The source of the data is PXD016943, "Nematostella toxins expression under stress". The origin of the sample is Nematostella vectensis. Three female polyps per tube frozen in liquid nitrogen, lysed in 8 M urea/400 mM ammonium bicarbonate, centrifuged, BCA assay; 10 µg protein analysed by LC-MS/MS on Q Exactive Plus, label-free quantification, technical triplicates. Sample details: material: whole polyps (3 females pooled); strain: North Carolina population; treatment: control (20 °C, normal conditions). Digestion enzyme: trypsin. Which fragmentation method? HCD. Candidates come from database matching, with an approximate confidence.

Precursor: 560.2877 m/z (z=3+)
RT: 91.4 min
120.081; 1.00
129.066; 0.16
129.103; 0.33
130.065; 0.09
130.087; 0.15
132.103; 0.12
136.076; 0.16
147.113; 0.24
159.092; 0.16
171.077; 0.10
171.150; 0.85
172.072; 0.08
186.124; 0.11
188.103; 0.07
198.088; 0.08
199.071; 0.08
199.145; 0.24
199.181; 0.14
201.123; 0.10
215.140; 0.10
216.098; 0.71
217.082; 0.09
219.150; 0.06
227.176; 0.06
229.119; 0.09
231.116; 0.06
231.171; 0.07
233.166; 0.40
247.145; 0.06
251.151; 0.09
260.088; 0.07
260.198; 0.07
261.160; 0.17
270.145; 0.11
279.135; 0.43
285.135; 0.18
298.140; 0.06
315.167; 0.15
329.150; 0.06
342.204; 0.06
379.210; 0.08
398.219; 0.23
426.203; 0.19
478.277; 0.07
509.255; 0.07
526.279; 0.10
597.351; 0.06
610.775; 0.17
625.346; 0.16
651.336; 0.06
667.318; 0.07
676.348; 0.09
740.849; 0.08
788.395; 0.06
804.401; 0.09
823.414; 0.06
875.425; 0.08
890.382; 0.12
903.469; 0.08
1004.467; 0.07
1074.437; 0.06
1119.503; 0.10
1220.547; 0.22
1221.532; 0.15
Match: VVFLTDESHDEFIK
Match probability: 99%
Formula: C77H115N17O25; Monoisotopic mass: 1677.8250 Da; Error: +9.7 ppm; Bonds covered: 10 of 13; Protein match: Thioredoxin domain-containing protein (NEMVEDRAFT_v1g242783, A7S4E7); Species: Nematostella vectensis; Observed mass: 1677.841 Da; Residues the ladder does not order: D10-F12
Identified fragments: {"y1": 147.113, "y2": 260.198, "y5": 651.336, "y6": 788.395, "y7": 875.425, "y8": 1004.467, "y9": 1119.503, "y10": 1220.547, "y10++": 610.775, "y11++": 667.318, "y12++": 740.849, "b2": 199.145, "y1-H2O": 129.103, "y1-NH3": 130.087, "a2": 171.150, "Imm-F": 120.081}